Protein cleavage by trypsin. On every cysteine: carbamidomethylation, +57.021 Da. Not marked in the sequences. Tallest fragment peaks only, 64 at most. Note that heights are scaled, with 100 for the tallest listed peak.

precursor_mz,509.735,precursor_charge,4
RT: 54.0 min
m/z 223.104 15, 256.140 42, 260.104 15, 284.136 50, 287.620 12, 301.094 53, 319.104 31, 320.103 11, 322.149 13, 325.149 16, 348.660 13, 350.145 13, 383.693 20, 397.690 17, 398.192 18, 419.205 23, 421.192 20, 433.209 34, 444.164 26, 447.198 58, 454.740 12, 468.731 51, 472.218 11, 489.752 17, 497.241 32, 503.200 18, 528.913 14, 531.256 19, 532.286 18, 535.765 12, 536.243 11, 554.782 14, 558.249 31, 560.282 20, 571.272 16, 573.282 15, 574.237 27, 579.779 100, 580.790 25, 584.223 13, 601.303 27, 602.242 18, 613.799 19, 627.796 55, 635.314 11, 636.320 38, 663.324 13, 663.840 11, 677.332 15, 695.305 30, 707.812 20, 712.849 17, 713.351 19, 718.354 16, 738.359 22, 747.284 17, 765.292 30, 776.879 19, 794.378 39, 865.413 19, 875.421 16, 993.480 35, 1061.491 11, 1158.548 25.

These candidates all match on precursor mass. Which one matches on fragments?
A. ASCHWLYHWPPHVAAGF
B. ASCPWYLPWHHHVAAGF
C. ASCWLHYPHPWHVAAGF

Selected: B, ASCPWYLPWHHHVAAGF.

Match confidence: 99%
Assignments:
579.779 → y10 2+
447.198 → int(PWY)
301.094 → b3-H2O
794.378 → int(PWHHHV)
636.320 → y11 2+
558.249 → int(PWHH)
319.104 → b3
765.292 → b6
695.305 → int(PWHHH)
574.237 → a5
601.303 → y6
444.164 → int(CPW)
1158.548 → y10
738.359 → y7
421.192 → int(PWH)
560.282 → int(PWYL)
531.256 → y9 2+
602.242 → b5
747.284 → b6-H2O
875.421 → y8
573.282 → y14 3+
223.104 → y2
584.223 → b5-H2O
1061.491 → y9